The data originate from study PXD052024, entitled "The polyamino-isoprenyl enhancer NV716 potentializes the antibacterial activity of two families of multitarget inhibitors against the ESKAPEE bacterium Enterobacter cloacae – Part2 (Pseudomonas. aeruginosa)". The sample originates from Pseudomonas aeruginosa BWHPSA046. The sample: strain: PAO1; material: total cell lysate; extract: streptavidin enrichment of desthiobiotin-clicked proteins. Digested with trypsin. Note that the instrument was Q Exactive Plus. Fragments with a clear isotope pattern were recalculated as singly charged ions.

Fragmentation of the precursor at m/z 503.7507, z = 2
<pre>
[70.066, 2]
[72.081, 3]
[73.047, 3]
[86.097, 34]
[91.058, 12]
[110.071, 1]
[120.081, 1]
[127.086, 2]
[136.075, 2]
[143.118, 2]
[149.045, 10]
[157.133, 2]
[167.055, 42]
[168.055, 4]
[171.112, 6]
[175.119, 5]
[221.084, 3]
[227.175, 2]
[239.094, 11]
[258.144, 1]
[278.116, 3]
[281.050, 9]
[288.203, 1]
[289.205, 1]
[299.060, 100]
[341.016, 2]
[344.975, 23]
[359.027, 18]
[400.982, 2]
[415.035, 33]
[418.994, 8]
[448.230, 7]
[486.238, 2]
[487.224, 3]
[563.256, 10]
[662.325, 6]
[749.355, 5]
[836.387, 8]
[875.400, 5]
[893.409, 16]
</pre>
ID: LGSSVDWSR
Estimated confidence: 99%
Close rivals: nothing close
Modifications: none | Error: -1.1 ppm | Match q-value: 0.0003 | Precursor neutral mass: 1005.487 Da
Peak assignments: immonium V at 72.08, immonium L/I at 86.10, a2 at 143.12, b2 at 171.11, y1 at 175.12, b3 at 258.14, y3 at 448.23, y4 at 563.26, y5 at 662.33, y6 at 749.36, y7 at 836.39, y8-H2O at 875.40, y8 at 893.41